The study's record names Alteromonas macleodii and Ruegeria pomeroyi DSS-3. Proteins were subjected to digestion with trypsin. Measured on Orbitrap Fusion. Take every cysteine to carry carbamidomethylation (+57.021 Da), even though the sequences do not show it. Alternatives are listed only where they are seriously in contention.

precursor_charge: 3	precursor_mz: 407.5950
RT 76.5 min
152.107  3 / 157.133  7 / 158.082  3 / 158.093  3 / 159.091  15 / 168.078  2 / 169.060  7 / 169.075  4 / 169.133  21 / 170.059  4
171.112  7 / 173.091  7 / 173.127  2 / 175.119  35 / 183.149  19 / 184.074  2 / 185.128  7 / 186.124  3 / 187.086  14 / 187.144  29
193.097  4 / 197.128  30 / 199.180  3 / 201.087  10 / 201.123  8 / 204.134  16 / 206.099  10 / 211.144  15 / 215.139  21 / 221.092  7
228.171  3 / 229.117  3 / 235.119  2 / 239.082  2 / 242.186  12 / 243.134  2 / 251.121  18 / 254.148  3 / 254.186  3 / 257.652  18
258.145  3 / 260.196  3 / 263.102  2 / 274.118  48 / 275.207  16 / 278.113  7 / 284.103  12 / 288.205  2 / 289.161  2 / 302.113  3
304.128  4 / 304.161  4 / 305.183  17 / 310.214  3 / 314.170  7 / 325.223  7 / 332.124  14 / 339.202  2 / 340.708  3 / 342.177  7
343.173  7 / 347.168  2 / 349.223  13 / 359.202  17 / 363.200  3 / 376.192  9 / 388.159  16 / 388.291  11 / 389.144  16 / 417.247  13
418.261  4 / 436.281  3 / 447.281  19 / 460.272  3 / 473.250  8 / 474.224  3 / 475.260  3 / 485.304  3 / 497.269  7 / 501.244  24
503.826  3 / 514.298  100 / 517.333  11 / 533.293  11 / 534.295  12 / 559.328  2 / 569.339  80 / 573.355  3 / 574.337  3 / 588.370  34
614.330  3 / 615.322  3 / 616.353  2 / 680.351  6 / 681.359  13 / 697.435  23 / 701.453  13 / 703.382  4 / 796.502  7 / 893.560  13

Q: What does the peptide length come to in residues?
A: The peptide has 11 residues.

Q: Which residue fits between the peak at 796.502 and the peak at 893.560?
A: The two peaks differ by 97.058; this matches proline (P), residue mass 97.053.

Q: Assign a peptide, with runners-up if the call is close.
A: {"LTLPVKPIPSR": "firm"}

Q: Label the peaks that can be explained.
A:
569.339	y5
175.119	y1
197.128	b2-H2O
187.144	a2
697.435	y6
215.139	b2
447.281	y8(2+)
359.202	y3
893.560	y8
349.223	y6(2+)
325.223	internal-PVK
796.502	y7
342.177	y3-NH3
310.214	b3-H2O
503.826	y9(2+)
158.093	y1-NH3
340.708	y6-NH3(2+)
Looks chimeric with: QGYGLIAEIKK (3+), giving y2 275.207, y3 388.291, y4 517.333, y5 588.370, y6 701.453